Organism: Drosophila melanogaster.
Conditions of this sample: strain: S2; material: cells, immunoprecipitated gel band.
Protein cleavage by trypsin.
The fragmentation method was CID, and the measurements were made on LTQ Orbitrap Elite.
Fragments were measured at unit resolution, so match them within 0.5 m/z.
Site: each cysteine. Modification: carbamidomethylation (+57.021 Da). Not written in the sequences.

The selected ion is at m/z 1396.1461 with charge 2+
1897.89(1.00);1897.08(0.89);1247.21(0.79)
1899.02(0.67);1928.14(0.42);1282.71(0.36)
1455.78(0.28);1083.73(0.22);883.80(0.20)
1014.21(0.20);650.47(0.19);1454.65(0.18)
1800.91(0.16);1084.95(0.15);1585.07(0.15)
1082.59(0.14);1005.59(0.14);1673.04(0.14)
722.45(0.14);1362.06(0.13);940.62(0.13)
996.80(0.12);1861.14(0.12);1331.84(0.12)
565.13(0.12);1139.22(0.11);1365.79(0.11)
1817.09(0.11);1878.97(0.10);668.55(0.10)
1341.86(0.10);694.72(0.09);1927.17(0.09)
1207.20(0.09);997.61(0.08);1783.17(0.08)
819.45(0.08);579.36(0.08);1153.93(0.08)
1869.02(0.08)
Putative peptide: VEAPAEVAKPESEATEASETAETSTEK (prob. 0.90)
Calculated monoisotopic mass: 2790.2931 Da
Mass error: -5.5 ppm
Bond coverage: 6 of 26
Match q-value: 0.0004
Protein's organism: Drosophila melanogaster
Assigned peaks: [(565.13, "y5"), (579.36, "b6-H2O"), (668.55, "a7"), (1014.21, "b20++"), (1082.59, "y10"), (1282.71, "y12"), (1365.79, "y13-H2O"), (1454.65, "y14"), (1878.97, "y18-H2O"), (1897.08, "y18"), (1897.89, "y18 iso1")]